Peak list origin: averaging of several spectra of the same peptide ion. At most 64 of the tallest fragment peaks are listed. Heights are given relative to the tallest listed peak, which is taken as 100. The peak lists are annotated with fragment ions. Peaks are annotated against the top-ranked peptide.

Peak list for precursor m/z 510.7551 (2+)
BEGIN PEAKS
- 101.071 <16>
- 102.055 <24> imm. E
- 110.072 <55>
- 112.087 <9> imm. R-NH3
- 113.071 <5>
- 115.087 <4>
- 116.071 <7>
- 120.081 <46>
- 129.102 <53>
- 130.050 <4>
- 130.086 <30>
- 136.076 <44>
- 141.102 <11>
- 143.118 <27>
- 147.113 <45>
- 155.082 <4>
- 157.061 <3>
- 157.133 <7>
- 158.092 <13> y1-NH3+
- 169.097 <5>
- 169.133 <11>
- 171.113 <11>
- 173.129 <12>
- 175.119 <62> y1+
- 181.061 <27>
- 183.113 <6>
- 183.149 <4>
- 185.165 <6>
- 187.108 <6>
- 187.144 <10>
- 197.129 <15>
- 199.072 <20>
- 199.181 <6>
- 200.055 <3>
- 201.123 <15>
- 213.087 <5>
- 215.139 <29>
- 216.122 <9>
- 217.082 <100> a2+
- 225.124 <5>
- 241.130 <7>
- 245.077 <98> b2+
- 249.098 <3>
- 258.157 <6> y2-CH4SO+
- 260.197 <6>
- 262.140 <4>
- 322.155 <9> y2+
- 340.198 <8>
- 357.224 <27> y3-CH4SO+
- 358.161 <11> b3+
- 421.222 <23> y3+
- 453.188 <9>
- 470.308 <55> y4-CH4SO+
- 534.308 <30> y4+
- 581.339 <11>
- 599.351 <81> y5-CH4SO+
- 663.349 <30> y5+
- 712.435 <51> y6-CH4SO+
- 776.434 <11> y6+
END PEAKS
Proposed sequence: DELEIVM[Oxidation]R
Certainty: 99%
Chemical formula: C42H73N11O16S
Theoretical neutral mass: 1019.4957 Da
Intensity explained: 51%
Order not shown by the fragments: D1-E2

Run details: Sample source (organism): Escherichia coli. Fragmented using HCD.